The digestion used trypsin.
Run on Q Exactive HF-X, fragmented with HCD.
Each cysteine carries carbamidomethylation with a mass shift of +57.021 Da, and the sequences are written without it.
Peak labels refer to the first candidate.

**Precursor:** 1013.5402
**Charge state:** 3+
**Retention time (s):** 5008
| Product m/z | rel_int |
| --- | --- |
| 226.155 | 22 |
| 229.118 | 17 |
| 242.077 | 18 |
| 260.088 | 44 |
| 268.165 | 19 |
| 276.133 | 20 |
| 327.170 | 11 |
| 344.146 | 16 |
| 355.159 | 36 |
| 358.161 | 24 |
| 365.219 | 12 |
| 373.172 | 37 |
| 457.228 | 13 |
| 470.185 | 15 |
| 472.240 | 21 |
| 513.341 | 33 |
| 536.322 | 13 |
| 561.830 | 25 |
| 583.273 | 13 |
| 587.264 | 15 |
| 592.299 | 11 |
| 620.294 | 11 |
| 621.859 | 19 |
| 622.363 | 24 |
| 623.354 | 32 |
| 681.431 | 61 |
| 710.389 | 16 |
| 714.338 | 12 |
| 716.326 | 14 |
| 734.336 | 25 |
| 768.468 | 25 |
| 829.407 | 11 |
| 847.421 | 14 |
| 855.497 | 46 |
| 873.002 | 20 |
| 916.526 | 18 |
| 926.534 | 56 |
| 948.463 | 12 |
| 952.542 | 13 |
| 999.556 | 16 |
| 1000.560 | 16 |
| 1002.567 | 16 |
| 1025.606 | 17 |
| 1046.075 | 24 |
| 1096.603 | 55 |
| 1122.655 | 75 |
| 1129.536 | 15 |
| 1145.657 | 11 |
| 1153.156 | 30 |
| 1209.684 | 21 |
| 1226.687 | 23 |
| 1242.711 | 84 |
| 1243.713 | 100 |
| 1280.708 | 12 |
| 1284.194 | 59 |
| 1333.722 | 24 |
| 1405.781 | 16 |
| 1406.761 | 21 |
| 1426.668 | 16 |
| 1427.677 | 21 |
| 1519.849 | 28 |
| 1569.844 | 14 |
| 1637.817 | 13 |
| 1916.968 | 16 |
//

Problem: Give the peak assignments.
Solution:
y(5) 513.341
y(7) +PA 681.431
y(8) +S 768.468
y(9) +S 855.497
y(10) +A 926.534
y(11) +V 1025.606
y(12) +P 1122.655
y(12)++ 561.830
y(13) +S 1209.684
y(14) +A 1280.708
y(17) +PAA 1519.849
y(19)++ +PK 873.002
y(20)++ +S 916.526
y(22)++ +TA 1002.567
y(23)++ +S 1046.075
y(24)++ +T 1096.603
y(25)++ +I 1153.156
y(26)++ +F 1226.687
y(27)++ +D 1284.194
y(28)++ +V 1333.722
b(3) +N(deam)GS 260.088
b(4) +L 373.172
b(5) +V 472.240
b(6) +D 587.264
b(7) +F 734.336
b(8) +I 847.421
b(9) +T 948.463
b(20) 1916.968
y(16)-NH3 1405.781
b(3)-H2O 242.077
b(4)-H2O 355.159
b(7)-H2O 716.326
b(8)-H2O 829.407
internal PK 226.155
internal PVA 268.165
internal AASP 327.170
internal PAPV 365.219
internal PKPAAA 536.322

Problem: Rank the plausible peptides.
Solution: N(deam)GSLVDFITSTASPKPAAASPVASSPAPVAVK (prob. 99%)

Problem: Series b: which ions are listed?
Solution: b3, b4, b5, b6, b7, b8, b9 and b20.

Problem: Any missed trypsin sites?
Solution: It has none.